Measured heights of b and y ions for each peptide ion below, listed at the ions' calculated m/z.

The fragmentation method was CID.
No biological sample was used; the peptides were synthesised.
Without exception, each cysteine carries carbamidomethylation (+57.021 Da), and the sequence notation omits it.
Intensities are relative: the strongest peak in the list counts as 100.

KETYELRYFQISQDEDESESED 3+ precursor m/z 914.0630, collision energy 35
350.12 4 y3
460.75 4 b7^2
542.28 3 b8^2
566.19 3 y5
615.81 10 b9^2
651.30 4 b5
679.84 25 b10^2
695.24 2 y6
736.38 100 b11^2
764.38 4 b6
779.90 15 b12^2
810.26 3 y7
843.93 19 b13^2
901.44 7 b14^2
920.48 1 b7
939.31 2 y8
965.96 15 b15^2
988.90 2 y16^2
1023.48 11 b16^2
1045.45 4 y17^2
1054.33 5 y9
1088.00 26 b17^2
1109.97 2 y18^2
1131.51 13 b18^2
1182.39 5 y10
1196.03 53 b19^2
1230.62 11 b9
1239.55 22 b20^2
1242.02 1 y20^2
1269.42 28 y11
1304.07 7 b21^2
1382.51 6 y12
1510.57 2 y13

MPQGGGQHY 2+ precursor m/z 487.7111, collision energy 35
182.08 2 y1
229.10 4 b2
281.12 2 y5^2
319.14 6 y2
357.16 12 b3
373.66 10 y7^2
397.17 21 b8^2
414.18 5 b4
422.19 100 y8^2
447.20 2 y3
471.20 3 b5
504.22 3 y4
528.22 1 b6
561.24 7 y5
618.26 27 y6
656.28 7 b7
746.32 8 y7
793.34 3 b8
843.37 16 y8

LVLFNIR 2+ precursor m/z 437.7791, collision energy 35
175.12 1 y1
213.16 35 b2
288.20 1 y2
326.24 8 b3
331.70 11 y5^2
381.24 1 y6^2
402.25 6 y3
473.31 2 b4
549.31 21 y4
662.40 100 y5
761.47 2 y6

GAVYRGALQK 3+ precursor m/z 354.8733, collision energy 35
129.07 6 b2
228.13 3 b3
336.71 2 y6^2
418.24 21 y7^2
467.78 100 y8^2
503.30 1 y9^2